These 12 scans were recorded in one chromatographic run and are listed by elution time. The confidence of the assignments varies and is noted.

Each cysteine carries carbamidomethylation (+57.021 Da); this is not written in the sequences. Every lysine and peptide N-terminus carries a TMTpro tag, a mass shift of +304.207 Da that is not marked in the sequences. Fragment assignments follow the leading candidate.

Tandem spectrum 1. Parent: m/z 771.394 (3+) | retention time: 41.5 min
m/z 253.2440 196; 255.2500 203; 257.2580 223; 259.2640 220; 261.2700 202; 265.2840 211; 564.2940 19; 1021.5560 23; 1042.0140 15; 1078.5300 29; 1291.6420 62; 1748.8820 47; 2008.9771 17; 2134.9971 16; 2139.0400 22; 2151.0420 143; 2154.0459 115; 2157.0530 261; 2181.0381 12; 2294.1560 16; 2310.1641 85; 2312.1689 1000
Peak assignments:
  564.2940 b3
  1021.5560 y9
  1291.6420 b11
  1748.8820 y17
  2312.1689 precursor
Proposed sequence: SGDGGTSRPGDGGSSGPAGK (60%)

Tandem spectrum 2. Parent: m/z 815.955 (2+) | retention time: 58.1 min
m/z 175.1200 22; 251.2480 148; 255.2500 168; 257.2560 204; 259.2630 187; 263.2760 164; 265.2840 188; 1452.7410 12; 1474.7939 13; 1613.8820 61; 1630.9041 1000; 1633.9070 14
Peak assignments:
  175.1200 y1
  1630.9041 precursor
Proposed sequence: NKFEEAER (60%)

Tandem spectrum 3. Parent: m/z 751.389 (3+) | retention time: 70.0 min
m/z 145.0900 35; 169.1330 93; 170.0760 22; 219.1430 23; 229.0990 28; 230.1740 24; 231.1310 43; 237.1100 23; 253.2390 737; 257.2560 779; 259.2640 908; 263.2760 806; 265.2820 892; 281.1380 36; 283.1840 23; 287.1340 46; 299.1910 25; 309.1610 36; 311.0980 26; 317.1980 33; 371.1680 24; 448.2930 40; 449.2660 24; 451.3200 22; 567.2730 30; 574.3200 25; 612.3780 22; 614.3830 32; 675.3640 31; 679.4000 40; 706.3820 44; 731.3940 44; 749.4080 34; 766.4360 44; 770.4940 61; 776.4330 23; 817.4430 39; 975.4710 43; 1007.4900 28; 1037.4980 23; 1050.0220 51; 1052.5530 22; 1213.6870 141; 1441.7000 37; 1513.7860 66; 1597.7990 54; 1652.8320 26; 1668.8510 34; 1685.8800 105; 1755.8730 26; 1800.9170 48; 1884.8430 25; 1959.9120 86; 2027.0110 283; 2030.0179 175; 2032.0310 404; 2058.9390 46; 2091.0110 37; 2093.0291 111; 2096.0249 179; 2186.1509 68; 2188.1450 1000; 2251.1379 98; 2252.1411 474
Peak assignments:
  451.3200 y1
  567.2730 b2
  574.3200 b3-CH4SO
  614.3830 y2
  675.3640 b4-CH4SO
  770.4940 y3
  975.4710 b7-CH4SO
  1213.6870 y7
  1513.7860 y10
  1597.7990 y11-NH3
  1668.8510 y12-NH3
  1685.8800 y12
  1800.9170 y13
  2252.1411 precursor
Proposed sequence: M(ox)DATANDITNDRYK (90%)
Modified residues: oxidation on M1 | Bonds covered: 7 of 13

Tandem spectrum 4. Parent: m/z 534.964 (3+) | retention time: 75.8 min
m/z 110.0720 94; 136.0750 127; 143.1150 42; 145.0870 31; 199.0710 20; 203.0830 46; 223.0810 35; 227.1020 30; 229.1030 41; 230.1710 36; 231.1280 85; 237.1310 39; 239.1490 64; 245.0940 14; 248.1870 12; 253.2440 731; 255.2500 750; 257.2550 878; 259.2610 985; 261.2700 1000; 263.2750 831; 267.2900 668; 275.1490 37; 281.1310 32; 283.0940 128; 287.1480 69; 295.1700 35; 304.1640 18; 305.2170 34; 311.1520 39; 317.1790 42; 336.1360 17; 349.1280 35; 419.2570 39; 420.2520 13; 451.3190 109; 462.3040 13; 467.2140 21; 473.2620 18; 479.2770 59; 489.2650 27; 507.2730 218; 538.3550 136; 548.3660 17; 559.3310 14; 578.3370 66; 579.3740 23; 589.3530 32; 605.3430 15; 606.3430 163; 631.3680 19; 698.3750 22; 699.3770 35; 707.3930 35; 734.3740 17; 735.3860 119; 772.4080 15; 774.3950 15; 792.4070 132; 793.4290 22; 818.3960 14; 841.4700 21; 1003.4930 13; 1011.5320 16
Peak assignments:
  305.2170 whole tag
  451.3190 y1
  479.2770 a2
  489.2650 b2-H2O
  507.2730 b2
  538.3550 y2
  606.3430 b3
  698.3750 y3
  707.3930 a4
  735.3860 b4
  774.3950 b5-H2O
  792.4070 b5
Proposed sequence: DSVEGICSK (90%)
Modified residues: only the fixed ones | Bonds covered: 7 of 8

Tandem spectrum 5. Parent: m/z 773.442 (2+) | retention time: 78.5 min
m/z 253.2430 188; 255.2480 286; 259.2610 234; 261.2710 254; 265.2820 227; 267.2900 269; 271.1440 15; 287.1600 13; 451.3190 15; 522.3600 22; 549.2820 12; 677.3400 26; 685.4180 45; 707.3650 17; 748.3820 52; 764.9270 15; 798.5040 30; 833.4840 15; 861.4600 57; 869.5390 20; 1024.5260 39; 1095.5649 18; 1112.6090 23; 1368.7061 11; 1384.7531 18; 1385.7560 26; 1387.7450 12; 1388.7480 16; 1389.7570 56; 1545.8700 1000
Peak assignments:
  451.3190 y1
  522.3600 y2
  549.2820 b2
  677.3400 b3
  685.4180 y3
  748.3820 b4
  764.9270 precursor-NH3 2+
  798.5040 y4
  861.4600 b5
  869.5390 y5
  1024.5260 b6
  1095.5649 b7
  1545.8700 precursor
Proposed sequence: EDQALYAK (90%)
Modified residues: only the fixed ones | Bonds covered: 6 of 7

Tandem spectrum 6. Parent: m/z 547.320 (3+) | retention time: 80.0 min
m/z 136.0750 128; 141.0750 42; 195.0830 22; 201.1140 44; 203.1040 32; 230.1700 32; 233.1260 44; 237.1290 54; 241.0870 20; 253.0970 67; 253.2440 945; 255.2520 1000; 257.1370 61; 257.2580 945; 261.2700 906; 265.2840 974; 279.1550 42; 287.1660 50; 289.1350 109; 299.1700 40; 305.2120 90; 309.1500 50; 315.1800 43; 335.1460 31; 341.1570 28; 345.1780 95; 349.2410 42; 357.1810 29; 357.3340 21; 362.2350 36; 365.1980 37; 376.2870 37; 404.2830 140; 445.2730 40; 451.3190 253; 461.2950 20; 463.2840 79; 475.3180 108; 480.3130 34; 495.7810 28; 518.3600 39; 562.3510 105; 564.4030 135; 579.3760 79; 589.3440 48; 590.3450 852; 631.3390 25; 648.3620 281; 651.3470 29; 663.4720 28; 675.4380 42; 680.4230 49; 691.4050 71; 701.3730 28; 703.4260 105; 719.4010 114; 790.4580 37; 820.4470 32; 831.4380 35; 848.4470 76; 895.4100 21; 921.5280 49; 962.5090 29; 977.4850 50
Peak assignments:
  305.2120 whole tag
  362.2350 b1
  445.2730 b2-H2O
  451.3190 y1
  463.2840 b2
  564.4030 y2
  589.3440 y8 2+
  631.3390 b4-NH3
  648.3620 b4
  663.4720 y3
  691.4050 a5
  719.4010 b5
  820.4470 a6
  848.4470 b6
  977.4850 b7
Proposed sequence: GTQGAEEVLK (90%)
Modified residues: only the fixed ones | Bonds covered: 8 of 9
Probable second peptide in the scan: VADISGDTQK (3+, m/z 547.98): b2 475.3180, y2 579.3760, b3 590.3450, y3 680.4230, b4 703.4260, b5 790.4580, b7 962.5090

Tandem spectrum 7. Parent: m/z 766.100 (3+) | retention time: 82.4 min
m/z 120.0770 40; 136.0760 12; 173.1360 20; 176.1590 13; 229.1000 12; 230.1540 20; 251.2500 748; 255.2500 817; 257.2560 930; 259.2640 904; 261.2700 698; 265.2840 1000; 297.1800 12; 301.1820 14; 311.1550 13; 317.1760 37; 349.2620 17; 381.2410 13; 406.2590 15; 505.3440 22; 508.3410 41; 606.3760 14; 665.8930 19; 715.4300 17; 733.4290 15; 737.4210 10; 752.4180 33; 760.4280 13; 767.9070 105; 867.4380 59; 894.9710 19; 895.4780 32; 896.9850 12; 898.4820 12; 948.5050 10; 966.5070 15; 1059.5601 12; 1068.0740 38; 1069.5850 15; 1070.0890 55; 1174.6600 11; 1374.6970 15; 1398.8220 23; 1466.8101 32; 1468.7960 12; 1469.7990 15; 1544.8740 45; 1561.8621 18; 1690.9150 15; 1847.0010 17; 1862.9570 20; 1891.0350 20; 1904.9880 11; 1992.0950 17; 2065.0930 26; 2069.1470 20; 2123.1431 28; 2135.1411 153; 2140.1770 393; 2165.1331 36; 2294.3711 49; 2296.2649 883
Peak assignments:
  136.0760 Imm-Y
  406.2590 b1
  508.3410 y2
  606.3760 b3
  665.8930 b6 2+
  715.4300 b7 2+
  752.4180 y4
  760.4280 precursor-NH3 3+
  867.4380 y5
  894.9710 b10 2+
  895.4780 b10 2+ iso1
  898.4820 b5
  948.5050 y6-H2O
  966.5070 y6
  1398.8220 y7
  1544.8740 b8
  1561.8621 y8
  1690.9150 y9
  1891.0350 y11
Proposed sequence: TVTEYKVDEDGK (90%)
Modified residues: only the fixed ones | Bonds covered: 8 of 11

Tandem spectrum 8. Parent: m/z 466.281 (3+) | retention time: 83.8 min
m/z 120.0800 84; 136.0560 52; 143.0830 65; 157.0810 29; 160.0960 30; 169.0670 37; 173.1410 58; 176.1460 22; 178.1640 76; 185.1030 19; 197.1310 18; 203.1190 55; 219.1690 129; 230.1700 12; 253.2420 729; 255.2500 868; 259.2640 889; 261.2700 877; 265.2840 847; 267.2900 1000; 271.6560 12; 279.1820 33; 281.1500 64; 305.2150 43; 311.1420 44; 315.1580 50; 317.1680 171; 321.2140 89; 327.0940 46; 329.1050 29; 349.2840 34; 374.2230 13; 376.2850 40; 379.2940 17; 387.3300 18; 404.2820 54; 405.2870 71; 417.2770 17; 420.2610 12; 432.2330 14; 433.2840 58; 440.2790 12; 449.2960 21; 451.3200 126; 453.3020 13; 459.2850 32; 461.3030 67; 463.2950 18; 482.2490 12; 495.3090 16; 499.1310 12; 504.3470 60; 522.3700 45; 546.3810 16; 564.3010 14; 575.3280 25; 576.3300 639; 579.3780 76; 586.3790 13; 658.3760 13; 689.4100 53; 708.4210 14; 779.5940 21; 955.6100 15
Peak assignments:
  305.2150 whole tag
  376.2850 a1
  404.2820 b1
  451.3200 y1
  461.3030 b2
  504.3470 y2-H2O
  576.3300 b3
  579.3780 y3
  689.4100 b4
  708.4210 y4
Proposed sequence: VGDLEGAK (90%)
Modified residues: only the fixed ones | Bonds covered: 6 of 7

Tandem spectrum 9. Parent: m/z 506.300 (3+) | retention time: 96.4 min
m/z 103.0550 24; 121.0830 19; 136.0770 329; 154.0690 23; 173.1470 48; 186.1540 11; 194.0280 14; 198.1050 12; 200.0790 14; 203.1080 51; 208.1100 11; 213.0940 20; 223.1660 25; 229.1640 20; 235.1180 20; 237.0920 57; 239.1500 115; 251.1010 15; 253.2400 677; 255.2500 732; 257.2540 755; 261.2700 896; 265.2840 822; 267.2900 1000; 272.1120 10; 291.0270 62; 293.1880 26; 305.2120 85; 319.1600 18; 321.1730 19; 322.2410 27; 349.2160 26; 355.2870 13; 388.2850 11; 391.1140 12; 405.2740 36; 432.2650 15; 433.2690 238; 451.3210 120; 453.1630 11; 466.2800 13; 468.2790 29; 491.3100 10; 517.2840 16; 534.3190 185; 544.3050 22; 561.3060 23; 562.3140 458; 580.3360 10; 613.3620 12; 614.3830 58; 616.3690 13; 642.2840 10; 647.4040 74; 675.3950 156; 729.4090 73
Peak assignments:
  136.0770 Imm-Y
  305.2120 whole tag
  405.2740 a1
  433.2690 b1
  451.3210 y1
  534.3190 a2
  544.3050 b2-H2O
  562.3140 b2
  614.3830 y2
  647.4040 a3
  675.3950 b3
  729.4090 y3
Proposed sequence: QELIDYK (99%)
Modified residues: only the fixed ones | Bonds covered: 6 of 6

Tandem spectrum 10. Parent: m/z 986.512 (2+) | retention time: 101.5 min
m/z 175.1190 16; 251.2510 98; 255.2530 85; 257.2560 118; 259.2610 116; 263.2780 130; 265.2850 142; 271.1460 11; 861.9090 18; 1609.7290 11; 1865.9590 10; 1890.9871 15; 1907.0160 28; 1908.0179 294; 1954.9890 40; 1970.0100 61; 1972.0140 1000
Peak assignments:
  175.1190 y1
  1972.0140 precursor
Proposed sequence: M(ox)ENQYQLLQIESR (60%)

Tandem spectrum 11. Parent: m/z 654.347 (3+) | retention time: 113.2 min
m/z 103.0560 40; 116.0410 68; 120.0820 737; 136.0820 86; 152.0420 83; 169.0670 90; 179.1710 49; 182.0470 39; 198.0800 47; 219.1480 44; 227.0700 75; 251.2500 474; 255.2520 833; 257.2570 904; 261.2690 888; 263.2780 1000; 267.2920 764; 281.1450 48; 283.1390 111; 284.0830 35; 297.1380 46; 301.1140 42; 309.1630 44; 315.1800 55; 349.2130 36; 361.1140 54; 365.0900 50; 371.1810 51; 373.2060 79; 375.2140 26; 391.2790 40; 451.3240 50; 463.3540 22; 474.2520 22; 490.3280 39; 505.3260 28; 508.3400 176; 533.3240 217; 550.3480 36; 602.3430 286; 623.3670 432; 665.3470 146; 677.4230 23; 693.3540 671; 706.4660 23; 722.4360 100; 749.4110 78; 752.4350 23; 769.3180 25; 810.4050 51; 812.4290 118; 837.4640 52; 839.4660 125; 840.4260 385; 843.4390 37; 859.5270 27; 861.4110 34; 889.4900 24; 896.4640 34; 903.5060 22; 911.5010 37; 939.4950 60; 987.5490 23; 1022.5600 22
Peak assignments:
  120.0820 Imm-F
  301.1140 int GQD
  451.3240 y1
  474.2520 y6-H2O 2+
  490.3280 y2-H2O
  505.3260 a2
  508.3400 y2
  533.3240 b2
  623.3670 y3
  693.3540 b3
  722.4360 y4
  812.4290 a4
  837.4640 y5
  840.4260 b4
  911.5010 a5
  939.4950 b5
Proposed sequence: DLCFVGQDVDGK (99%)
Modified residues: only the fixed ones | Bonds covered: 9 of 11

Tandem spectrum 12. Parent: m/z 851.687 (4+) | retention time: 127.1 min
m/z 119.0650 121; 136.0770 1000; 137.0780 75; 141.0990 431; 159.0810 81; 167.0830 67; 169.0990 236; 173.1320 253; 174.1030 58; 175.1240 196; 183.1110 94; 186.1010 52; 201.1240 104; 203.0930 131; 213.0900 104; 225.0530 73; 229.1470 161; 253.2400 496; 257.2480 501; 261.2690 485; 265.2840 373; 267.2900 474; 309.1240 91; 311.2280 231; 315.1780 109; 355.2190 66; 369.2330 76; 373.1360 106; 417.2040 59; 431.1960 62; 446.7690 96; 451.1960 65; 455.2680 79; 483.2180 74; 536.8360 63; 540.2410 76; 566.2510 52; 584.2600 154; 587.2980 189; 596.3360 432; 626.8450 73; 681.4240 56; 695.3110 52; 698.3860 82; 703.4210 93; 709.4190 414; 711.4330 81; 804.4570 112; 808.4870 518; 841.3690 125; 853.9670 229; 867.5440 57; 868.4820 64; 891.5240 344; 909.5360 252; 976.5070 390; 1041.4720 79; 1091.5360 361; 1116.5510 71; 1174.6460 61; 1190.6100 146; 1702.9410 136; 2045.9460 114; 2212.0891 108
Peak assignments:
  136.0770 Imm-Y
  483.2180 int PAAGGE
  587.2980 y11-NH3 2+
  596.3360 b2
  681.4240 a3
  709.4190 b3
  804.4570 y7
  808.4870 b4
  891.5240 b5-H2O
  909.5360 b5
  976.5070 y9
  1091.5360 y10
  1190.6100 y11
  2045.9460 y20-NH3
Proposed sequence: QYLVTYTPAAGGETQEVTVDGDTTNTVLR (90%)
Modified residues: only the fixed ones | Bonds covered: 8 of 28

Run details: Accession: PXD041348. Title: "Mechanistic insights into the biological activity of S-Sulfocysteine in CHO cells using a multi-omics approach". In terms of species, the sample is from Cricetulus griseus. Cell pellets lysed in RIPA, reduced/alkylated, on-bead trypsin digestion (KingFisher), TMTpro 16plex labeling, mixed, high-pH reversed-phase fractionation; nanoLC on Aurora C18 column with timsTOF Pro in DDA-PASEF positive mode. Conditions of this sample: run type: fraction series; strain: CHO-K1 GS; material: cells; extract: tryptic peptides, high pH reversed-phase fraction; fraction: fraction 2. The protein sample was treated with trypsin for digestion. Analysis was carried out on timsTOF Pro.